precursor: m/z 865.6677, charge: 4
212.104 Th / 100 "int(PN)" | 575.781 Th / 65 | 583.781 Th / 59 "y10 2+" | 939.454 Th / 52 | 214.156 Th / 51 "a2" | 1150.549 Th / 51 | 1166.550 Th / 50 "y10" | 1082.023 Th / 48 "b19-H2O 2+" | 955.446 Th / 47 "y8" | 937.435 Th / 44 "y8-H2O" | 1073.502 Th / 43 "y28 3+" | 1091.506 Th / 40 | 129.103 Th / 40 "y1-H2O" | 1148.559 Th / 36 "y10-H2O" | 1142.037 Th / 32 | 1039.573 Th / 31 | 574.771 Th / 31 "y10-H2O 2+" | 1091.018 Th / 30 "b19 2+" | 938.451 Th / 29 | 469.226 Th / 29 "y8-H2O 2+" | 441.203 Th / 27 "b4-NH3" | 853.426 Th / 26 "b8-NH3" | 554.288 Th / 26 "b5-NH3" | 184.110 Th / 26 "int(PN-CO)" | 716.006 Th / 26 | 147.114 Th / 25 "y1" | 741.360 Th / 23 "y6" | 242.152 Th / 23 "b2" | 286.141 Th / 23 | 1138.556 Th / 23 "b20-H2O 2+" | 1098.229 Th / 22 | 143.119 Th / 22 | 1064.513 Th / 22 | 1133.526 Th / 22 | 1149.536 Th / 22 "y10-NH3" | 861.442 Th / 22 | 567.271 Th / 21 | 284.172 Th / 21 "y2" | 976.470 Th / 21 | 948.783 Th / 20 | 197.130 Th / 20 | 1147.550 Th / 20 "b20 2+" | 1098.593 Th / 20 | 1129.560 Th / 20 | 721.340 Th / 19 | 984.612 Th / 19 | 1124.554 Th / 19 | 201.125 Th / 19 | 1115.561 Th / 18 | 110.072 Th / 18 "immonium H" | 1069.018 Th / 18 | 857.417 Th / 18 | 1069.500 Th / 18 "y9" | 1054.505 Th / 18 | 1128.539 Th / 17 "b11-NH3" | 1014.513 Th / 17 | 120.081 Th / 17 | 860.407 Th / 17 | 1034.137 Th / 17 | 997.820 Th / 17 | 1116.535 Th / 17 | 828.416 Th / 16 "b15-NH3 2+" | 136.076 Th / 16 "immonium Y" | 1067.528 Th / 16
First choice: QITDLLDAAGM[Oxidation]KYHVYDETIPNP[Oxidation]TDENVHK, 0.20; else QITDLLDAAGMKYH[Oxidation]VYDETIPNP[Oxidation]TDENVHK, 0.05; else QITDLLDAAGM[Oxidation]KYH[Oxidation]VYDETIPNPTDENVHK, 0.05; else QITDLLDAAGM[Oxidation]KYHVYDETIP[Oxidation]NPTDENVHK, 0.05
Measured neutral mass: 3458.642 Da

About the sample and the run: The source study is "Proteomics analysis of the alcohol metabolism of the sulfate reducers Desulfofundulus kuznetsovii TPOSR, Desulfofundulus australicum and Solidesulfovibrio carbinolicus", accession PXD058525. The sample: material: cells; genotype: wild type; treatment: electron donor: methanol; dose: 20 mM; medium: sulfate basal medium with cobalt and vitamin B12; time: mid-exponential phase. Proteins were subjected to digestion with trypsin. Acquisition details: instrument Orbitrap Exploris 480, fragmentation HCD.